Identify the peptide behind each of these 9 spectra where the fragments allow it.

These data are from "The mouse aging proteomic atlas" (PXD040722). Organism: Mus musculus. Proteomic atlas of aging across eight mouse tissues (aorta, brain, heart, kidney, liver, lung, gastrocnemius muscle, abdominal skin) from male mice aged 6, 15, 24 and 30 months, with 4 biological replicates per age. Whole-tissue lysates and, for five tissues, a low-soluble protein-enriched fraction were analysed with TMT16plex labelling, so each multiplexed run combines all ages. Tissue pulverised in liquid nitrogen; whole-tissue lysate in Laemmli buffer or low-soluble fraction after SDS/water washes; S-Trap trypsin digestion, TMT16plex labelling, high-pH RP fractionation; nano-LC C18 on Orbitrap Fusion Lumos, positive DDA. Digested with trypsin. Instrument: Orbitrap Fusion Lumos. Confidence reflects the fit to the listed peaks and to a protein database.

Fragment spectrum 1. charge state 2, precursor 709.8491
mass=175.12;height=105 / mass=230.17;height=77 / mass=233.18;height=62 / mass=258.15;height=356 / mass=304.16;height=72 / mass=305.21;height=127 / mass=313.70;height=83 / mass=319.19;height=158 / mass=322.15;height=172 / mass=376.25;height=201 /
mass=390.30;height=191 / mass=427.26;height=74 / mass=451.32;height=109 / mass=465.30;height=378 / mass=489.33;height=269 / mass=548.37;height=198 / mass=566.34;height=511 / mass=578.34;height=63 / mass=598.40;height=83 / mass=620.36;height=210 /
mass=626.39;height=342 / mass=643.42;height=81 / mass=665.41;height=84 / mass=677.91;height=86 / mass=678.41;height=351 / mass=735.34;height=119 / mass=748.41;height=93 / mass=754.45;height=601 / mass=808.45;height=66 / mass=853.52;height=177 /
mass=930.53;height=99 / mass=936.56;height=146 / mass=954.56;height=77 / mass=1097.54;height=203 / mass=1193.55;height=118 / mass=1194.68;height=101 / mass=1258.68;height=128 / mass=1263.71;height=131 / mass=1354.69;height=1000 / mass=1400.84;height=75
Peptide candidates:
1) (tmtpro)-SLDQFSDM(ox)R | 0.90
Fragment annotation: 175.12 y1 +R | 322.15 y2 +M(ox) | 620.36 b3 +(tmtpro)-SLD | 748.41 b4 +Q | 1097.54 b7 +FSD | 258.15 y2-CH4SO | 735.34 y6-CH4SO | 305.21 whole tag

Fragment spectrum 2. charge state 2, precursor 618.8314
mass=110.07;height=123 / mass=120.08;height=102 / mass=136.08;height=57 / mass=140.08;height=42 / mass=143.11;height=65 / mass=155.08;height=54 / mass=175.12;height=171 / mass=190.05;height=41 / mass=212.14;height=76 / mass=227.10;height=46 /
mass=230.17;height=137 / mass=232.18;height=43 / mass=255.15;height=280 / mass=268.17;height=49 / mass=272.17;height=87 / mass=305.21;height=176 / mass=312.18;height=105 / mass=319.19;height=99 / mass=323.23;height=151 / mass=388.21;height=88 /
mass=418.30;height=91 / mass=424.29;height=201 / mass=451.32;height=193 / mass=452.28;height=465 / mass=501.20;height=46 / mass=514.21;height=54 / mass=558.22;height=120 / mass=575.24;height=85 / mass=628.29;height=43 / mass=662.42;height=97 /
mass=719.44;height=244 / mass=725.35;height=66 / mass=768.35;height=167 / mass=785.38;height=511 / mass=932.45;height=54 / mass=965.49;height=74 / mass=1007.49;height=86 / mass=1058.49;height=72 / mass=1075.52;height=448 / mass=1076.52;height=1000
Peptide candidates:
1) [+304.2071]-FPLGPC[+45.9877]PR | 0.90
Fragment annotation: 175.12 y1 +R | 272.17 y2 +P | 575.24 y5 +GPC[+45.9877] | 785.38 y7 +PL | 452.28 b1 +[+304.2071]-F | 662.42 b3 +PL | 719.44 b4 +G | 965.49 b6 +PC[+45.9877] | 255.15 y2-NH3 | 501.20 y4-NH3 | 558.22 y5-NH3 | 768.35 y7-NH3 | 424.29 a1 | 155.08 GP internal | 268.17 PLG internal | 514.21 PLGPC[+45.9877] internal | 120.08 F immonium | 305.21 whole tag

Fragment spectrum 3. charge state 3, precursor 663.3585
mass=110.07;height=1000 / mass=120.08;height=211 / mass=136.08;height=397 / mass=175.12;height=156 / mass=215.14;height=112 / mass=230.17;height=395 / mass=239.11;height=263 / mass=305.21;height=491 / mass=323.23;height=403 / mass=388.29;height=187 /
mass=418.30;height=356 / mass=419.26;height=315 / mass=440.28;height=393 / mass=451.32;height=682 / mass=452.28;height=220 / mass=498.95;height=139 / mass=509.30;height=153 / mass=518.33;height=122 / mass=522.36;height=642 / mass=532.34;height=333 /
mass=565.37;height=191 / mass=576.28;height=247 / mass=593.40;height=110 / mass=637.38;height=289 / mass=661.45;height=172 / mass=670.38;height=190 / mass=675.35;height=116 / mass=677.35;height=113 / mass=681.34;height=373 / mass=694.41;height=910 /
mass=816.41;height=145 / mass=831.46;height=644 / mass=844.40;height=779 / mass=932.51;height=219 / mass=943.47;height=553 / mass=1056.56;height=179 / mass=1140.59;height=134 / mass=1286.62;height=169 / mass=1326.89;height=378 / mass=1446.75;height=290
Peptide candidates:
1) [+304.2071]-NIC[+45.9877]YVITHGDAK[+304.2071] | 0.90
Fragment annotation: 451.32 y1 +K[+304.2071] | 522.36 y2 +A | 637.38 y3 +D | 694.41 y4 +G | 831.46 y5 +H | 932.51 y6 +T | 419.26 b1 +[+304.2071]-N | 532.34 b2 +I | 681.34 b3 +C[+45.9877] | 844.40 b4 +Y | 943.47 b5 +V | 1056.56 b6 +I | 816.41 a4 | 215.14 IT internal | 239.11 TH internal | 110.07 H immonium | 136.08 Y immonium | 305.21 whole tag

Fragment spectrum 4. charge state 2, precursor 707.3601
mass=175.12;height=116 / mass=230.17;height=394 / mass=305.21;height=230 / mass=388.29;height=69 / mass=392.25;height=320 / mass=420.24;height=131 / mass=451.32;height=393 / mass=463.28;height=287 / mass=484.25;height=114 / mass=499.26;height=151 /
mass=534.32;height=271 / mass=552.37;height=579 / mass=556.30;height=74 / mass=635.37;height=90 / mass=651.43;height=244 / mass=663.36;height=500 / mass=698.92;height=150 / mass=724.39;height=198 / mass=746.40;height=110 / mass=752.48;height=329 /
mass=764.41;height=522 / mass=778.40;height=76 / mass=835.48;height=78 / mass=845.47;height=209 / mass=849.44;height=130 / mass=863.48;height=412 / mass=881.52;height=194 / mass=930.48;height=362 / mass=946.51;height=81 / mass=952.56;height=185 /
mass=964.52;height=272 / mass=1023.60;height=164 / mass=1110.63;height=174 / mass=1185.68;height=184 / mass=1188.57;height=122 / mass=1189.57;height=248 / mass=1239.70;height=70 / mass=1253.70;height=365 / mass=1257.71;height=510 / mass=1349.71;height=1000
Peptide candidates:
1) (tmtpro)-DAGM(ox)FAPTQR | 0.60
Fragment annotation: 175.12 y1 +R | 420.24 b1 +(tmtpro)-D | 484.25 y4-NH3 | 930.48 y9-CH4SO | 778.40 b5-CH4SO | 849.44 b6-CH4SO | 392.25 a1 | 463.28 a2 | 305.21 whole tag

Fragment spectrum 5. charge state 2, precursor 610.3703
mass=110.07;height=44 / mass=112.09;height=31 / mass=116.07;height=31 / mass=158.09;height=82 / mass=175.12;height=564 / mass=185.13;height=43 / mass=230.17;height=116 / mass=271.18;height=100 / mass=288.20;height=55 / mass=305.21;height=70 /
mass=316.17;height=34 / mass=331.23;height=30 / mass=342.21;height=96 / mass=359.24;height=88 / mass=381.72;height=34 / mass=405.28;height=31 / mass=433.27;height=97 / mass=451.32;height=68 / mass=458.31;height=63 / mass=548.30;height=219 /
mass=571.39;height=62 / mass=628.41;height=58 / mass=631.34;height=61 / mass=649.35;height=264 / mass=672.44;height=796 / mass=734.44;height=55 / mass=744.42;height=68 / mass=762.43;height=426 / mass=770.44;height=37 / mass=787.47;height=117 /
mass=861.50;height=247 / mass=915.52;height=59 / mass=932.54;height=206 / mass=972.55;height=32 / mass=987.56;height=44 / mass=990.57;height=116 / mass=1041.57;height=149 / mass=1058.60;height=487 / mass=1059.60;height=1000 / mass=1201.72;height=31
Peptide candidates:
1) (tmtpro)-QDTLVALR | 0.99
Fragment annotation: 175.12 y1 +R | 288.20 y2 +L | 359.24 y3 +A | 458.31 y4 +V | 571.39 y5 +L | 672.44 y6 +T | 787.47 y7 +D | 433.27 b1 +(tmtpro)-Q | 548.30 b2 +D | 649.35 b3 +T | 762.43 b4 +L | 861.50 b5 +V | 932.54 b6 +A | 158.09 y1-NH3 | 271.18 y2-NH3 | 342.21 y3-NH3 | 770.44 y7-NH3 | 631.34 b3-H2O | 744.42 b4-H2O | 405.28 a1 | 734.44 a4 | 185.13 AL internal | 112.09 R-NH3 immonium | 305.21 whole tag

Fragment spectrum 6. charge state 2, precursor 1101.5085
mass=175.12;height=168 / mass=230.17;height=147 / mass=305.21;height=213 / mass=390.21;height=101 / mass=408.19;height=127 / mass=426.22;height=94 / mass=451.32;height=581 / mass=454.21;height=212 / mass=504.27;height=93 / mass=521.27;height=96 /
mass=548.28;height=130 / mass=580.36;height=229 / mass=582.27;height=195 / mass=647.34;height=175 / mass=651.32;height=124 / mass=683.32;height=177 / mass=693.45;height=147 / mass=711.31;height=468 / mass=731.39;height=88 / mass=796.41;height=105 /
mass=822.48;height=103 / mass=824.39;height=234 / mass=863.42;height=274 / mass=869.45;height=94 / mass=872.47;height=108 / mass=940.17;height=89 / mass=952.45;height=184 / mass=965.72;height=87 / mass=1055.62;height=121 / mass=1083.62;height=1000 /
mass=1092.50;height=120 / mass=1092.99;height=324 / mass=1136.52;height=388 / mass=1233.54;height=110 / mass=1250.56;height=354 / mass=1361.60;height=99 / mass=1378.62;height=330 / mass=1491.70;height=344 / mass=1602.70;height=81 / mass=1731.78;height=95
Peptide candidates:
1) [+304.2071]-C[+45.9877]QEIQNGSESEVSASQR | 0.90
Fragment annotation: 175.12 y1 +R | 390.21 y3 +SQ | 548.28 y5 +SA | 647.34 y6 +V | 863.42 y8 +SE | 1136.52 y11 +GSE | 1250.56 y12 +N | 1378.62 y13 +Q | 1491.70 y14 +I | 454.21 b1 +[+304.2071]-C[+45.9877] | 582.27 b2 +Q | 711.31 b3 +E | 824.39 b4 +I | 952.45 b5 +Q | 1233.54 y12-NH3 | 1731.78 y16-NH3 | 426.22 a1 | 683.32 a3 | 1092.50 prec-H2O++ | 1092.99 prec-NH3++ | 305.21 whole tag

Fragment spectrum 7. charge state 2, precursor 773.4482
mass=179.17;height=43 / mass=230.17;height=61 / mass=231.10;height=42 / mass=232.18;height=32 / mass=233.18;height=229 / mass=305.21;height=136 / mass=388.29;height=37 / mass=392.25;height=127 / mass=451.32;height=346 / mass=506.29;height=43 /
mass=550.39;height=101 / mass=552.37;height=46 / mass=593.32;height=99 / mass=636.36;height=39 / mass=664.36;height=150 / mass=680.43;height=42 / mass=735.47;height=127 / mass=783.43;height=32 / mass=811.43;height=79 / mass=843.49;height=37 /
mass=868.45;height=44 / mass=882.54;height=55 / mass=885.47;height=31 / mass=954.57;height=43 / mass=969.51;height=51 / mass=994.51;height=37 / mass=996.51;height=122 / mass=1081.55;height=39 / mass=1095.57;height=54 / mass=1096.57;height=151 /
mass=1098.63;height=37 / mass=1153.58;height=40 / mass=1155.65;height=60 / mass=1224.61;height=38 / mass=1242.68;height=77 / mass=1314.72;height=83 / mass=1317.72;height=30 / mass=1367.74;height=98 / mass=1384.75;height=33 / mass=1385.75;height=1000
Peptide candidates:
1) (tmtpro)-SGGSAFGQVK(tmtpro) | 0.99
Fragment annotation: 451.32 y1 +K(tmtpro) | 550.39 y2 +V | 735.47 y4 +GQ | 882.54 y5 +F | 392.25 b1 +(tmtpro)-S | 506.29 b3 +GG | 593.32 b4 +S | 664.36 b5 +A | 811.43 b6 +F | 868.45 b7 +G | 996.51 b8 +Q | 1095.57 b9 +V | 636.36 a5 | 783.43 a6 | 305.21 whole tag

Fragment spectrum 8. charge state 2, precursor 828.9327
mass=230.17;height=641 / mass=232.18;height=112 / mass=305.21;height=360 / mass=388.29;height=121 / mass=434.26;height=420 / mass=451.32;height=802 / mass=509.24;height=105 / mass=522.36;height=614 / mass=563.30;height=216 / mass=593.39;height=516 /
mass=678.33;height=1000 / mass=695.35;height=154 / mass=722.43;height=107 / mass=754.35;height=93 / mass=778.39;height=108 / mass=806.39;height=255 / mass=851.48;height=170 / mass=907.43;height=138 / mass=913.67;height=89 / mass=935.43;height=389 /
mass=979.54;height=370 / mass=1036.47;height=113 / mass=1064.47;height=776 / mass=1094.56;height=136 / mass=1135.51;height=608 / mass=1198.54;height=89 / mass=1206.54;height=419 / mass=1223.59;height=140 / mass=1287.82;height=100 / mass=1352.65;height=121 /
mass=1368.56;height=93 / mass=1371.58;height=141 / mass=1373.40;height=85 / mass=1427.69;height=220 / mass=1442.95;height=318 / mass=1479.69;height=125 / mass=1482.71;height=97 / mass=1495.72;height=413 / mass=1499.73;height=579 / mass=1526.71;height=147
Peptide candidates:
1) (tmtpro)-EEDQEEAAK(tmtpro) | 0.99
Fragment annotation: 451.32 y1 +K(tmtpro) | 522.36 y2 +A | 593.39 y3 +A | 851.48 y5 +EE | 979.54 y6 +Q | 1094.56 y7 +D | 1223.59 y8 +E | 434.26 b1 +(tmtpro)-E | 563.30 b2 +E | 678.33 b3 +D | 806.39 b4 +Q | 935.43 b5 +E | 1064.47 b6 +E | 1135.51 b7 +A | 1206.54 b8 +A | 778.39 a4 | 907.43 a5 | 1036.47 a6 | 305.21 whole tag

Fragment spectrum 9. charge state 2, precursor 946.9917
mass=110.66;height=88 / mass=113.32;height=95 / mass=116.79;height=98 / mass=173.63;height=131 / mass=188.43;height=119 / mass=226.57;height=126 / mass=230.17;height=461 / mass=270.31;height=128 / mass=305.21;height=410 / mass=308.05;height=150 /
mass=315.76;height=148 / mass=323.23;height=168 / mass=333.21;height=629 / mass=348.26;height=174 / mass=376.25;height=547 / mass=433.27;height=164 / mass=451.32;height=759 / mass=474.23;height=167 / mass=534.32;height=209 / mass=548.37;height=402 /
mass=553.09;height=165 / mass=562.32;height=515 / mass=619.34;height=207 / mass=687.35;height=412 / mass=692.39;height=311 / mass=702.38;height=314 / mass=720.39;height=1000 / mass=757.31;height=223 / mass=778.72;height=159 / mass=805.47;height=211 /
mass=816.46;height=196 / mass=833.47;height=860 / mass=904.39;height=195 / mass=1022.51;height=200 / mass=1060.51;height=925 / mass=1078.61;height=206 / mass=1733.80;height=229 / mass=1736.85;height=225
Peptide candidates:
1) [+304.2071]-AGEGTLPFESC[+45.9877]K[+304.2071] | 0.90
Fragment annotation: 451.32 y1 +K[+304.2071] | 687.35 y3 +SC[+45.9877] | 1060.51 y6 +PFE | 376.25 b1 +[+304.2071]-A | 433.27 b2 +G | 562.32 b3 +E | 619.34 b4 +G | 720.39 b5 +T | 833.47 b6 +L | 702.38 b5-H2O | 348.26 a1 | 534.32 a3 | 692.39 a5 | 805.47 a6 | 305.21 whole tag